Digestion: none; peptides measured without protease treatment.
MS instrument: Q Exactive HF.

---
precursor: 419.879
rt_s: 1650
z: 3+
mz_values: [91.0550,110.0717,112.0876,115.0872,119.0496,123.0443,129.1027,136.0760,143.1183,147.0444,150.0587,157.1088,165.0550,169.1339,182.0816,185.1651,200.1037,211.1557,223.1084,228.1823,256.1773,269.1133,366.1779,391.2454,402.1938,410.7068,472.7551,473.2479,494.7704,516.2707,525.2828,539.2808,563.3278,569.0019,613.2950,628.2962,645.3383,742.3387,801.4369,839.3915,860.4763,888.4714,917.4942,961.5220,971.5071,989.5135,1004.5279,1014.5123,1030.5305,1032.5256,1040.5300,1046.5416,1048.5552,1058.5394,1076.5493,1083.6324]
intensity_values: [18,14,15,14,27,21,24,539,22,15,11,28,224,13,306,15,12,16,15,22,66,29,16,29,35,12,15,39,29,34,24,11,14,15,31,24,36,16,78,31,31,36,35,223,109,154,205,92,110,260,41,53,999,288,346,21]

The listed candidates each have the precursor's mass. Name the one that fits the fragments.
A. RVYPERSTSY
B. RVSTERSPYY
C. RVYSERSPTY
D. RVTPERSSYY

Final answer: A, RVYPERSTSY.

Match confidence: high, 99%
Peak labels:
112.0876 → imm R-NH3
136.0760 → imm Y
182.0816 → y1
228.1823 → a2
256.1773 → b2
269.1133 → y2
391.2454 → a3
613.2950 → y5
645.3383 → b5
742.3387 → y6
801.4369 → b6
839.3915 → y7
860.4763 → a7
888.4714 → b7
961.5220 → a8
971.5071 → b8-H2O
989.5135 → b8
1048.5552 → a9
1058.5394 → b9-H2O
1076.5493 → b9